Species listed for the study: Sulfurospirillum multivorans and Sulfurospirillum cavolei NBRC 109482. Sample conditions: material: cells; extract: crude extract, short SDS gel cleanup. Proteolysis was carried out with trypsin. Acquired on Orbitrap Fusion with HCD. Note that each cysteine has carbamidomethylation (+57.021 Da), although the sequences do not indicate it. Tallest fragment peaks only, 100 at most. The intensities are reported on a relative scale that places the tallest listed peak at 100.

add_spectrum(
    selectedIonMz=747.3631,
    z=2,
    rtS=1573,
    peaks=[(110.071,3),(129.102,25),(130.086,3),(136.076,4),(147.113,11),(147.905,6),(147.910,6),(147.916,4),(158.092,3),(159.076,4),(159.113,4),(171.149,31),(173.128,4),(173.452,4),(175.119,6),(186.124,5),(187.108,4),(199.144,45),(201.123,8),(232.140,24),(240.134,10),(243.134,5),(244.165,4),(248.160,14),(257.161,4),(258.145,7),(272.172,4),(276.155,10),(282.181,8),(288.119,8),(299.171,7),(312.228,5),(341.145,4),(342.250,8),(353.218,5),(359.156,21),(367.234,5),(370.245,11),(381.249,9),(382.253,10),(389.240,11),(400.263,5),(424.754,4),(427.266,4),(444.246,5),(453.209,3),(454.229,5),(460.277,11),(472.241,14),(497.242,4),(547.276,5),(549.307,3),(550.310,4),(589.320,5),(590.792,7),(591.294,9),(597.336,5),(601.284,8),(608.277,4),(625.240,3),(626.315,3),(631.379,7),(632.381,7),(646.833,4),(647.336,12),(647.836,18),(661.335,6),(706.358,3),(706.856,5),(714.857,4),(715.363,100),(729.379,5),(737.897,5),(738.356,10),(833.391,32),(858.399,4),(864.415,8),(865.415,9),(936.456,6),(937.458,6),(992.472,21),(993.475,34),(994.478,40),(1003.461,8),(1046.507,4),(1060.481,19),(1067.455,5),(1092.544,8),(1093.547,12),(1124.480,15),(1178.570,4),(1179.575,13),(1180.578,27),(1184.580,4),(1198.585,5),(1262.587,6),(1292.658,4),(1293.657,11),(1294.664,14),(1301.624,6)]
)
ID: KGAIGSM(ox)PQFNDGR (prob. 90%)
Molecular formula: C62H100N20O21S
Calculated monoisotopic mass: 1492.7093 Da
Intensity explained: 30%
Cleavages seen: 8 of 13
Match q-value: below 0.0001
Protein: Cytochrome c oxidase subunit III (ccoP, A0AA86DZ22)
Species: Sulfurospirillum multivorans
Observed mass: 1492.712 Da
Order taken from the database: K1-G2, S6-M7, P8-Q9, F10-D12
Ions assigned:
715.363,prec-CH4SO^2
833.391,y7
232.140,y2
1060.481,y10-CH4SO
1124.480,y10
370.245,b4
738.356,prec-H2O^2
240.134,b3-NH3
342.250,a4
1003.461,y9-CH4SO
1301.624,y13-CH4SO
1262.587,b12
175.119,y1
661.335,b7
186.124,b2
1198.585,b12-CH4SO
353.218,b4-NH3
1067.455,y9
597.336,b7-CH4SO
427.266,b5
257.161,b3
608.277,y5
158.092,y1-NH3